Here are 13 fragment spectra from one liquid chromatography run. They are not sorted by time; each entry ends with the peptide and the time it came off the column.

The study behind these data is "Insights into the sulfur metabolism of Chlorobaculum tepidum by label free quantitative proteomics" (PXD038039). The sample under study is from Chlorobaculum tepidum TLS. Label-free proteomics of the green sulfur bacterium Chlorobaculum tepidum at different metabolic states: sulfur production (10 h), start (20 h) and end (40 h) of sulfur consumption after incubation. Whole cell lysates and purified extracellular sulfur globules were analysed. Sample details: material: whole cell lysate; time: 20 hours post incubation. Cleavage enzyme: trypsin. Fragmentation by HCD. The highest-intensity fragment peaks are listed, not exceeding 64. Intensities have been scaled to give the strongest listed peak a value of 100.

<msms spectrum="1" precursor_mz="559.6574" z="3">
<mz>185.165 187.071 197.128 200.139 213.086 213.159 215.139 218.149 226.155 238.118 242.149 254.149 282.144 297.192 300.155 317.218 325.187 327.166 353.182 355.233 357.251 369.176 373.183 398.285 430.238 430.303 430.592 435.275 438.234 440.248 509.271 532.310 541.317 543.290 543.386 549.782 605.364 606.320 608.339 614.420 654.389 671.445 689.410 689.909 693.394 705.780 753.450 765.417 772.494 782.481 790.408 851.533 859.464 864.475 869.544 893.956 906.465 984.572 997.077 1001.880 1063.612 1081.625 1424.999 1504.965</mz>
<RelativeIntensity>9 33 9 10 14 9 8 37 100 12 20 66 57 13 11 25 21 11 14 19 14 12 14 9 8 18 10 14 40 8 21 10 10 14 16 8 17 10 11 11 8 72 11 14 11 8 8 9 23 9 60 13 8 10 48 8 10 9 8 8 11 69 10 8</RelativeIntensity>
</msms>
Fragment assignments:
y2 +AK	218.149
y3 +V	317.218
y4 +L	430.303
y5 +L	543.386
y6 +A	614.420
y7 +G	671.445
y8 +T	772.494
y9 +P	869.544
y9^2	435.275
y10 +D	984.572
y11 +P	1081.625
y11^2	541.317
y12^2 +K	605.364
y14^2 +AP	689.410
b2 +EG	187.071
b3 +I	300.155
b7	693.394
y2-18	200.139
y9-18	851.533
y11-18	1063.612
y11-18^2	532.310
b3-18	282.144
b4-18	353.182
b8-18	790.408
internal LV-28	185.165
internal PD	213.086
internal LV	213.159
internal PK	226.155
internal GIA	242.149
internal APK	297.192
internal PTGA	327.166
internal GALL	355.233
internal PKPD	438.234
internal PTGAL	440.248
y14^2+i	689.909
Putative peptide: EGIAPKPDPTGALLVAK
Match confidence: 99%
RT (min): 107.3

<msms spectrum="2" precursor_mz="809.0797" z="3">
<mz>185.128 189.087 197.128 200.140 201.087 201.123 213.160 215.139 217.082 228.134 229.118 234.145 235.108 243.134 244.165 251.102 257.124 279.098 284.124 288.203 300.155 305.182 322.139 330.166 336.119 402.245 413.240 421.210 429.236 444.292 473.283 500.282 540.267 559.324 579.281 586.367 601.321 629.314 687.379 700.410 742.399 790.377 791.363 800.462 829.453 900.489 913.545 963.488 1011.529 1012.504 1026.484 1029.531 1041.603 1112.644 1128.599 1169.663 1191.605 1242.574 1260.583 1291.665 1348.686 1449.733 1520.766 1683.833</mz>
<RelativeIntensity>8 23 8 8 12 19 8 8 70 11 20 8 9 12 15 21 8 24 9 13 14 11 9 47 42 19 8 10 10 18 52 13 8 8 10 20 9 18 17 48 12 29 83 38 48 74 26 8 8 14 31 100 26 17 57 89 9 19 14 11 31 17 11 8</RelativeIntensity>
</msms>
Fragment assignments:
y2 +LR	288.203
y3 +N	402.245
y4 +A	473.283
y5 +I	586.367
y6 +N	700.410
y7 +E	829.453
y8 +A	900.489
y9 +E	1029.531
y10 +V	1128.599
y11 +Y	1291.665
y12 +G	1348.686
y13 +T	1449.733
y14 +A	1520.766
y15 +Y	1683.833
b2 +SE	217.082
b3 +L	330.166
b4 +V	429.236
b6 +EA	629.314
b7 +I	742.399
y9-18	1011.529
y9-17	1012.504
b5-18	540.267
a2	189.087
a6	601.321
internal AI	185.128
internal NI-28	200.140
internal EA	201.087
internal VE-28	201.123
internal LV	213.160
internal EL-28	215.139
internal NI	228.134
internal VE	229.118
internal YA	235.108
internal EL	243.134
internal VEA	300.155
internal TGY	322.139
internal LVEA	413.240
internal TGYV	421.210
Putative peptide: SELVEAIYATGYVEAENIANLR
Match confidence: 99%
Likely also present: DYGIGAQILQDLGVR, 2+, precursor 809.43. Ions: b2 279.098, b3 336.119, y4 444.292, y5 559.324, y6 687.379, y7 800.462, y8 913.545, y9 1041.603, y10 1112.644, y11 1169.663
RT (min): 180.2

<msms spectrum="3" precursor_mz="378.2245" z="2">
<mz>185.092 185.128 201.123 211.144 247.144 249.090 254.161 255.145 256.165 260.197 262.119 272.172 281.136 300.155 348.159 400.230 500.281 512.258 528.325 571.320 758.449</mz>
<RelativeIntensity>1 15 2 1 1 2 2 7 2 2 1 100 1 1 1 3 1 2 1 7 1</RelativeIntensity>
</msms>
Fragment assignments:
y2 +PR	272.172
y4 +LD	500.281
y5 +A	571.320
b2 +AL	185.128
b3 +A	256.165
y2-18	254.161
y2-17	255.145
internal ALD	300.155
Putative peptide: ALALDPR
Match confidence: 98%
RT (min): 69.8

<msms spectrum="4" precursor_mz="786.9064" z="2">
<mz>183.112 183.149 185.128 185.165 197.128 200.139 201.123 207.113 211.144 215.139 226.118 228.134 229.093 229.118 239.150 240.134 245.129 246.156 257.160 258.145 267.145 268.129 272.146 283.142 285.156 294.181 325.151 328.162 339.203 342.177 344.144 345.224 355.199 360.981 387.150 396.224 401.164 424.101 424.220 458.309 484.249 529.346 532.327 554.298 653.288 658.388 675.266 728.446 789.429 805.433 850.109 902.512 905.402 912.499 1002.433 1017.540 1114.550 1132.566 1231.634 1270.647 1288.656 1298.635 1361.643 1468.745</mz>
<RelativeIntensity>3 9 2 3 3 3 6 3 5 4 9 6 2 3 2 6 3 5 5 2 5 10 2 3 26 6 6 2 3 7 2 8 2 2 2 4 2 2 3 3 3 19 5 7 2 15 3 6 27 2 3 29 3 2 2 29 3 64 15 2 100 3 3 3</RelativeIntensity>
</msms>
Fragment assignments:
y2 +AR	246.156
y3 +V	345.224
y4 +I	458.309
y5 +A	529.346
y6 +E	658.388
y7 +M	789.429
y8 +L	902.512
y9 +D	1017.540
y10 +D	1132.566
y11 +V	1231.634
y12 +G	1288.656
b3 +NGI	285.156
b4 +G	342.177
y10-18	1114.550
y12-18	1270.647
b3-18	267.145
b3-17	268.129
b4-17	325.151
b5-17	424.220
b7-18	653.288
a3	257.160
internal AI	185.128
internal DL-28	201.123
internal GIG	228.134
internal DL	229.118
internal DDL	344.144
internal GVDD	387.150
Putative peptide: NGIGVDDLMEAIVAR
Match confidence: 99%
RT (min): 170.6

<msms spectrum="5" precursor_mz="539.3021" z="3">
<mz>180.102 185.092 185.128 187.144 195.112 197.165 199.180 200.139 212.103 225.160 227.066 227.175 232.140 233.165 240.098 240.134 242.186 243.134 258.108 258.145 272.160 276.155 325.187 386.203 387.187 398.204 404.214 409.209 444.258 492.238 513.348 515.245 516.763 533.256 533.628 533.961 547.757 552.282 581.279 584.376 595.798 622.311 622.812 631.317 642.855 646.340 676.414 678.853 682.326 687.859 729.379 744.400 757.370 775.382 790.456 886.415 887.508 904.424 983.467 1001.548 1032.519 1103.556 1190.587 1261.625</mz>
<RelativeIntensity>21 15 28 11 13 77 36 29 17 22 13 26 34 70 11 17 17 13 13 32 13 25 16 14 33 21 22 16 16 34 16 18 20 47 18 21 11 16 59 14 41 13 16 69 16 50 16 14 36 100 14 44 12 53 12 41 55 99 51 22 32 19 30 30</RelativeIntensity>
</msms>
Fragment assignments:
y2 +EK	276.155
y3 +Q	404.214
y4 +E	533.256
y5 +I	646.340
y6 +E	775.382
y7 +E	904.424
y8 +K	1032.519
y8^2	516.763
y9 +A	1103.556
y9^2	552.282
y10 +S	1190.587
y10^2	595.798
y11 +A	1261.625
y11^2	631.317
y12^2 +I	687.859
y13^2 +I	744.400
b2 +KI	242.186
b6	584.376
y2-18	258.145
y3-18	386.203
y3-17	387.187
y4-18	515.245
y6-18	757.370
y7-18	886.415
y11-18^2	622.311
y12-18^2	678.853
b2-17	225.160
precursor-17^3	533.628
internal IA	185.128
internal II-28	199.180
internal AK	200.139
internal II	227.175
internal EQ-18	240.098
internal EI	243.134
internal EQ	258.108
internal IAS	272.160
precursor-17^3+i	533.961
y11-18^2+i	622.812
Putative peptide: KIIASAKEEIEQEK
Match confidence: 99%
Likely also present: YKDYSTDPSVNPNYIRPK, 4+, precursor 540.02. Ions: y4 513.348, y5 676.414, y6 790.456, y7 887.508, y8 1001.548
RT (min): 79.3

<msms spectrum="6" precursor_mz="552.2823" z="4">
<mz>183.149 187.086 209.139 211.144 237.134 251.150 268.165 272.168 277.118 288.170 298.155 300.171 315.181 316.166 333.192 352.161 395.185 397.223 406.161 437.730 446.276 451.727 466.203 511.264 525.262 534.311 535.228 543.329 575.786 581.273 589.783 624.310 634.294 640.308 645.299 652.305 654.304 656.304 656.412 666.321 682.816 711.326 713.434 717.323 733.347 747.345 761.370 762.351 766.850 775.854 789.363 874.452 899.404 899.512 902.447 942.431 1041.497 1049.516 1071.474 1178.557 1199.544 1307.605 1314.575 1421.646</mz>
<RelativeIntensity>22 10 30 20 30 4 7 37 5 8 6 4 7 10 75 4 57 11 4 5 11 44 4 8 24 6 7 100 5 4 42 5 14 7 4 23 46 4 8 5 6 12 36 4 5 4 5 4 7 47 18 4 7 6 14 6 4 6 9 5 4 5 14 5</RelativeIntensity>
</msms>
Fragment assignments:
y2 +WK	333.192
y3 +I	446.276
y4 +P	543.329
y4^2	272.168
y5 +L	656.412
y6 +G	713.434
y7 +W	899.512
b2 +HV	237.134
b3 +D	352.161
b4 +N	466.203
b6 +SV	652.305
b7 +H	789.363
b7^2	395.185
b8 +L	902.447
b8^2	451.727
b9 +F	1049.516
b9^2	525.262
b10 +E	1178.557
b10^2	589.783
b11 +E	1307.605
b11^2	654.304
b12^2 +W	747.345
b13^2 +G	775.854
y2-18	315.181
y2-17	316.166
b5-18	535.228
b6-18	634.294
b10-17^2	581.273
b11-18^2	645.299
b13-18^2	766.850
a2	209.139
a6	624.310
a7	761.370
a8	874.452
internal LP-28	183.149
internal LP	211.144
internal HL	251.150
internal GLP	268.165
internal FE	277.118
internal IW	300.171
internal PIW	397.223
internal FEE	406.161
Putative peptide: HVDNSVHLFEEWGLPIWK
Match confidence: 99%
RT (min): 177.9

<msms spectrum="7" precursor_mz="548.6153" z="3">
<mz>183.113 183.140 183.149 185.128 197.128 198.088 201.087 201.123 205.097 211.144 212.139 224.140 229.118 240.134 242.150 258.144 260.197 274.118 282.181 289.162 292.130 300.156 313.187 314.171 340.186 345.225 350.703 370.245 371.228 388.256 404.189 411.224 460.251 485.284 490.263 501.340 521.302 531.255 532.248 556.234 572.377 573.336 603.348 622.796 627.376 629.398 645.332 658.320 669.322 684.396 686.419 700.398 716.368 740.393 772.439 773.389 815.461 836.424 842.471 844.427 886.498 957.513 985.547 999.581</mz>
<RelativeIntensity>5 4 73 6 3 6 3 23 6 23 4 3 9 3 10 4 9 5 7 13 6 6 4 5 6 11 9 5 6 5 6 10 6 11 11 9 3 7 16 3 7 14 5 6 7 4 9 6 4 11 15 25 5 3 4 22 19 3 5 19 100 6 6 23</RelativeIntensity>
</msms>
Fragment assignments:
y2 +NR	289.162
y3 +D	404.189
y4 +Q	532.248
y5 +L	645.332
y6 +A	716.368
y7 +G	773.389
y8 +A	844.427
y9 +L	957.513
b3-18	198.088
b7-18	556.234
b8-18	669.322
Putative peptide: GSASAAEILAGALQDNR
Match confidence: 99%
RT (min): 133.1

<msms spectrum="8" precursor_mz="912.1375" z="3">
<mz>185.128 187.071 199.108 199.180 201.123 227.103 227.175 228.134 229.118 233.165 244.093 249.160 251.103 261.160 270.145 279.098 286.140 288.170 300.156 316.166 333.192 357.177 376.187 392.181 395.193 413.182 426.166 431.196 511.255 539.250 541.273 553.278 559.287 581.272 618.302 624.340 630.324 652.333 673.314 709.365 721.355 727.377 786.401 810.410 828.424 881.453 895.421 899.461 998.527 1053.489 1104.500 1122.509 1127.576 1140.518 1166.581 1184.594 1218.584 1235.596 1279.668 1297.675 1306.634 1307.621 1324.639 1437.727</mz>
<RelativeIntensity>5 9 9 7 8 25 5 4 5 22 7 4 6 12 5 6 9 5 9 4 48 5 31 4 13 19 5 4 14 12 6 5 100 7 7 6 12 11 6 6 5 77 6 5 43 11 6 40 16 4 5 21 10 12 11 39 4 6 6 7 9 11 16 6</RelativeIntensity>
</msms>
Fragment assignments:
y2 +WK	333.192
y4 +PE	559.287
y5 +A	630.324
y6 +P	727.377
y7 +T	828.424
y8 +A	899.461
y9 +V	998.527
y10 +E	1127.576
y11 +G	1184.594
y12 +I	1297.675
b2 +LF	261.160
b3 +D	376.187
b4 +Y	539.250
b5 +I	652.333
b7 +NE	895.421
b9 +TG	1053.489
b10 +S	1140.518
b12 +LA	1324.639
b13 +L	1437.727
y2-17	316.166
y4-18	541.273
y6-18	709.365
y7-18	810.410
y8-18	881.453
y11-18	1166.581
y12-18	1279.668
b10-18	1122.509
b11-18	1235.596
b12-18	1306.634
b12-17	1307.621
a2	233.165
a4	511.255
a5	624.340
internal LA	185.128
internal GE	187.071
internal TP	199.108
internal LI-28	199.180
internal SL	201.123
internal PE	227.103
internal LI	227.175
internal IN	228.134
internal EV	229.118
internal NE	244.093
internal DY-28	251.103
internal ATP	270.145
internal DY	279.098
internal GEV	286.140
internal IGE	300.156
internal INE	357.177
internal DYI	392.181
internal PAPE	395.193
internal PEW	413.182
internal FDY	426.166
internal PAPEW	581.272
Putative peptide: LFDYINETGSLALIGEVATPAPEWK
Match confidence: 99%
RT (min): 180.2

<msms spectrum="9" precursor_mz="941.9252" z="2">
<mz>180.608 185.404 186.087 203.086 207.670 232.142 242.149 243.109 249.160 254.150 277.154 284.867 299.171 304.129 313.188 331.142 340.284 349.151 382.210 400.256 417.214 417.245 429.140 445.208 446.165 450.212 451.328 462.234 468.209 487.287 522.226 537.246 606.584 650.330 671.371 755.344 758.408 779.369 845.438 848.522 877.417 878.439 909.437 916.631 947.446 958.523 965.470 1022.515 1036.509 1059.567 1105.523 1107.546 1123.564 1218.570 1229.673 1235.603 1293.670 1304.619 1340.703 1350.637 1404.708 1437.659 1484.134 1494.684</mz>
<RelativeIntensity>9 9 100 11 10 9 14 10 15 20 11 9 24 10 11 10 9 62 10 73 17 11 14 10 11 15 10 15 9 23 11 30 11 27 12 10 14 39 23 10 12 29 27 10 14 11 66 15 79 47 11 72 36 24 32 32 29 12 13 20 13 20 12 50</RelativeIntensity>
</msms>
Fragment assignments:
y4	450.212
y5 +S	537.246
y6 +I	650.330
y7 +E	779.369
y8 +V	878.439
y9 +S	965.470
y10 +A	1036.509
y11 +A	1107.546
y12 +Q	1235.603
y13 +D	1350.637
y14 +S	1437.659
y15 +G	1494.684
b2 +AM	203.086
y12-17	1218.570
internal WGS	331.142
internal WGSD	446.165
Putative peptide: AMWGSDQAASVEISGMSR
Match confidence: 99%
Likely also present: GQYLQGITISSTM[Oxidation]SPGVK, 2+, precursor 941.98. Ions: b2 186.087, b3 349.151, y4 400.256, b4 462.234, y5 487.287, y9 909.437, y10 1022.515, y11 1123.564, y13 1293.670
RT (min): 114.7

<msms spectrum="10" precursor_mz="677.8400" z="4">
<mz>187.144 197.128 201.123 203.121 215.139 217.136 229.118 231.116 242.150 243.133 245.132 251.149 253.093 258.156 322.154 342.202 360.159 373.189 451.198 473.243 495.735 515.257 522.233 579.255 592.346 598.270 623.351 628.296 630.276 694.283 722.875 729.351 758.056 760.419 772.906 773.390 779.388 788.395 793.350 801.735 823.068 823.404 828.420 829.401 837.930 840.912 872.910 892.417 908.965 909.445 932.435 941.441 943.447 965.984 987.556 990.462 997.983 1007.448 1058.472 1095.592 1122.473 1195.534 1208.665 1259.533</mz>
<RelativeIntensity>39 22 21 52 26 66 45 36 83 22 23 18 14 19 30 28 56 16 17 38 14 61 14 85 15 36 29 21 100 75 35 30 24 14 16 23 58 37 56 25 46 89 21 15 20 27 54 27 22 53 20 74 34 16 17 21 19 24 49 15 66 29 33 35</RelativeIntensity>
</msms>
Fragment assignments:
y2 +M[Oxidation]R	322.154
y3 +E	451.198
y4 +A	522.233
y5 +G	579.255
y6 +D	694.283
y7 +V	793.350
y8 +V	892.417
y9 +D	1007.448
y10 +D	1122.473
y11 +H	1259.533
y15^2	829.401
y16^2 +S	872.910
y17^2 +H	941.441
y18^2 +L	997.983
y21^3 +VEL	779.388
y22^3 +M	823.068
b3 +GAI	242.150
b4 +M	373.189
b17^2	908.965
y2-64	258.156
y5-64	515.257
y7-64	729.351
y8-64	828.420
y9-64	943.447
y10-64	1058.472
y11-64	1195.534
y16-64^2	840.912
y17-64^2	909.445
y17-18^2	932.435
y18-64^2	965.984
internal TL-28	187.144
internal TL-18	197.128
internal VE-28	201.123
internal MV-28	203.121
internal TL	215.139
internal IM-28	217.136
internal VE	229.118
internal MV	231.116
internal EL	243.133
internal IM	245.132
internal LH	251.149
internal HD	253.093
internal VEL	342.202
internal MVE	360.159
internal IMVE	473.243
y22^3+i	823.404
Putative peptide: GAIMVELLHSATLIHDDVVDGAEM[Oxidation]R
Match confidence: 99%
RT (min): 181.4

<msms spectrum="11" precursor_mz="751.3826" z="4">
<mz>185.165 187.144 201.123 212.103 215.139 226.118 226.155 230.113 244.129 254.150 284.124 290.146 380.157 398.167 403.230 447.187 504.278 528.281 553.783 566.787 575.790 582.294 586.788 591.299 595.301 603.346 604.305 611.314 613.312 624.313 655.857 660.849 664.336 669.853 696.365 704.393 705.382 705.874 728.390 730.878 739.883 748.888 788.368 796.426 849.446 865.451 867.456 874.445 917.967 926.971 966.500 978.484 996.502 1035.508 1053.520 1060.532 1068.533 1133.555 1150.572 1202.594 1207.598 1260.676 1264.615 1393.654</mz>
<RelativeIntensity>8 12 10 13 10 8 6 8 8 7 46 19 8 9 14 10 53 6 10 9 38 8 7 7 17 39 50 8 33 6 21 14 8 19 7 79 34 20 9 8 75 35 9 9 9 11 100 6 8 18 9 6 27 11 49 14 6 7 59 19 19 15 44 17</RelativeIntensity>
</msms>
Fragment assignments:
y2 +DR	290.146
y3 +I	403.230
y4 +T	504.278
y5 +V	603.346
y6 +T	704.393
y7 +Y	867.456
y8 +E	996.502
y9 +G	1053.520
y10 +P	1150.572
y10^2	575.790
y11 +G	1207.598
y11^2	604.305
y12 +G	1264.615
y13 +E	1393.654
b2 +KD	244.129
b5 +GNI	528.281
b7 +TV	728.390
b8 +H	865.451
b9 +T	966.500
b12^2 +GTT	613.312
b13^2 +I	669.853
b15^2 +AS	748.888
b19^2	926.971
b22^2 +PGE	1068.533
y7-18	849.446
y8-18	978.484
y9-18	1035.508
y10-17	1133.555
y10-18^2	566.787
y11-18^2	595.301
y21-18^2	1060.532
b2-18	226.118
b3-17	284.124
b4-17	398.167
b6-18	611.314
b11-18^2	553.783
b13-18^2	660.849
b14-18^2	696.365
b15-18^2	739.883
b16-18^2	796.426
b19-18^2	917.967
internal IT-28	187.144
internal TV	201.123
internal GGP	212.103
internal IT	215.139
internal PGEY	447.187
Putative peptide: KDGNITVHTGTTIASIEGGPGEYTVTIDR
Match confidence: 99%
RT (min): 124.4

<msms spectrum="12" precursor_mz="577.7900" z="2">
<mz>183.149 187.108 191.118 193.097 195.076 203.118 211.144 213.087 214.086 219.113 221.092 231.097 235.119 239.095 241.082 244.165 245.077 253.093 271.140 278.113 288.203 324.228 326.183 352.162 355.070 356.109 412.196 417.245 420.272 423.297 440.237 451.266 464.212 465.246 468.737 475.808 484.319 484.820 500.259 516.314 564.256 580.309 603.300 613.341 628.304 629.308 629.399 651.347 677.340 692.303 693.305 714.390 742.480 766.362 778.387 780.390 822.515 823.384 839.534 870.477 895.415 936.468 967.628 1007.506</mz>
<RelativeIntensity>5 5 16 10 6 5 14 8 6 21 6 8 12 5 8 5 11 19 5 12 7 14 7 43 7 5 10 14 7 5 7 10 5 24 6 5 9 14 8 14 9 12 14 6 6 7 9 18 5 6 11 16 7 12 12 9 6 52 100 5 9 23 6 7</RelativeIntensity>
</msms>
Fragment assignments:
y3 +HQR	440.237
y4 +Y	603.300
y5 +Y	766.362
y6 +G	823.384
y6^2	412.196
y7 +I	936.468
y7^2	468.737
y8 +A	1007.506
b2 +FA	219.113
a2	191.118
Putative peptide: FAIGYYHQR
Match confidence: 99%
RT (min): 81.7

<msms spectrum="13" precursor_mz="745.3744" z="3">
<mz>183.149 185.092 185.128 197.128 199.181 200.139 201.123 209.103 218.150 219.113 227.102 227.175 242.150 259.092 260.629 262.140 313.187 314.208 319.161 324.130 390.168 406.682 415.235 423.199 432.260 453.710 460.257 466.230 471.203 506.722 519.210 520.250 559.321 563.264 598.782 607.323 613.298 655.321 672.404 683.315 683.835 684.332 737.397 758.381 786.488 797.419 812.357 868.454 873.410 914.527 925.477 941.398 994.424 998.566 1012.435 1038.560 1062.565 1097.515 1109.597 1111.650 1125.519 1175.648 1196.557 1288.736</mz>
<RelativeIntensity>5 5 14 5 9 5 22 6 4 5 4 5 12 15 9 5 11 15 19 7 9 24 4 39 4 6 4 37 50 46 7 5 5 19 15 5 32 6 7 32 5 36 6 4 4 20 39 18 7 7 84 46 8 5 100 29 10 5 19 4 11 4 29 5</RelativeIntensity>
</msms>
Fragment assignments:
y2 +DK	262.140
y3 +G	319.161
y4 +F	466.230
y5 +F	613.298
y6 +A	684.332
y7 +L	797.419
y8 +A	868.454
y9 +G	925.477
y10 +L	1038.560
y11 +A	1109.597
b2 +HA	209.103
b3 +D	324.130
b4 +V	423.199
b5 +P	520.250
b5^2	260.629
b6 +Y	683.315
b7 +E	812.357
b7^2	406.682
b8 +E	941.398
b8^2	471.203
b9 +A	1012.435
b9^2	506.722
b10 +L	1125.519
b10^2	563.264
b11 +A	1196.557
b11^2	598.782
b12^2 +L	655.321
b13^2 +G	683.835
b9-18	994.424
internal AL	185.128
internal VP	197.128
internal AF	219.113
internal ALG	242.150
internal EE	259.092
internal ALGA	313.187
internal PYE	390.168
internal PYEE	519.210
Putative peptide: HADVPYEEALALGALAFFGDK
Match confidence: 99%
Likely also present: TVLIM[Oxidation]ELINNIAK, 2+, precursor 744.43. Ions: b2 201.123, y2 218.150, b3 314.208, y5 559.321, y6 672.404, y8 914.527
RT (min): 186.2